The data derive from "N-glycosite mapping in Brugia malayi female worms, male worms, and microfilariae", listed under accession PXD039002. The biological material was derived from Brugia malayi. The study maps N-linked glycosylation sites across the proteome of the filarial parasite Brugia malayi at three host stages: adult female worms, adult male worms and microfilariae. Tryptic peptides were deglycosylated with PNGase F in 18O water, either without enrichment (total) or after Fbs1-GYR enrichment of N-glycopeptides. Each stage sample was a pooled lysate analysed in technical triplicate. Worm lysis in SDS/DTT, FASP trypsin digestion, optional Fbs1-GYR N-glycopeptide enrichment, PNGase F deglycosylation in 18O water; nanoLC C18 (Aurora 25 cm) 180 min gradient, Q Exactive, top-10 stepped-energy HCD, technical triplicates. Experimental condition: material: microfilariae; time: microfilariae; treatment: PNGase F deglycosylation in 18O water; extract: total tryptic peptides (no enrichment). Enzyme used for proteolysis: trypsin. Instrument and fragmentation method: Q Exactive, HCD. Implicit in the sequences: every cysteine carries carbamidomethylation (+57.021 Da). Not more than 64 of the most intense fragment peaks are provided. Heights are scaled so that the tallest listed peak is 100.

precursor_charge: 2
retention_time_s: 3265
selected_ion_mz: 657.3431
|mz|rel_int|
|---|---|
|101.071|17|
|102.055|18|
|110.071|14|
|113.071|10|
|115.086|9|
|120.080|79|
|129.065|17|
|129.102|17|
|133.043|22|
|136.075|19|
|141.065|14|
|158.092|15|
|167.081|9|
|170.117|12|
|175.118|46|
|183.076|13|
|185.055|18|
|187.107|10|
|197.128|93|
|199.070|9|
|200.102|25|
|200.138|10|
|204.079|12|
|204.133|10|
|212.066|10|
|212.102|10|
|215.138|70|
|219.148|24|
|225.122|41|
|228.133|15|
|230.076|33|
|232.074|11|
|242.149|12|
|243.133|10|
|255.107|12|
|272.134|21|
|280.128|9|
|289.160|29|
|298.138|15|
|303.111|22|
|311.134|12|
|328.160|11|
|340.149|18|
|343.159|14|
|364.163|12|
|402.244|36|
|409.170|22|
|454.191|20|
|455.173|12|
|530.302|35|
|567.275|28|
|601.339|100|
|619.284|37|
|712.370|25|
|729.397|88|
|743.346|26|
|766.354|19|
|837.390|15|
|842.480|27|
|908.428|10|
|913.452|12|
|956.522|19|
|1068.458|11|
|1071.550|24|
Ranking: {"ELDNLQAQLNR": "almost certain, 99%"}
Chemical formula: C54H92N18O20
Bond coverage: 9 of 10
From protein: Bm7510 (Bm7510, A0A0I9R2S6)
Location: 53-63
Order taken from the database: E1-L2
Fragment annotation:
y1: 175.12
y2: 289.16
y3: 402.24
y4: 530.30
y5: 601.34
y6: 729.40
y7: 842.48
y8: 956.52
y9: 1071.55
b2: 243.13
y1-NH3: 158.09
y2-NH3: 272.13
y6-NH3: 712.37
b2-H2O: 225.12
b3-H2O: 340.15
b4-H2O: 454.19
b4-NH3: 455.17
b5-H2O: 567.28
a1: 102.06
a2: 215.14
int(QA): 200.10
int(NL-CO): 200.14
int(NL): 228.13
int(DN): 230.08
int(LQ): 242.15
int(QAQ): 328.16
int(LDN): 343.16
Imm-Q: 101.07
Further peaks fit a co-eluting peptide: FVCAAFPSACGK (2+), giving y2 204.13, y3 364.16, y6 619.28, y7 766.35, y8 837.39, y9 908.43, y10 1068.46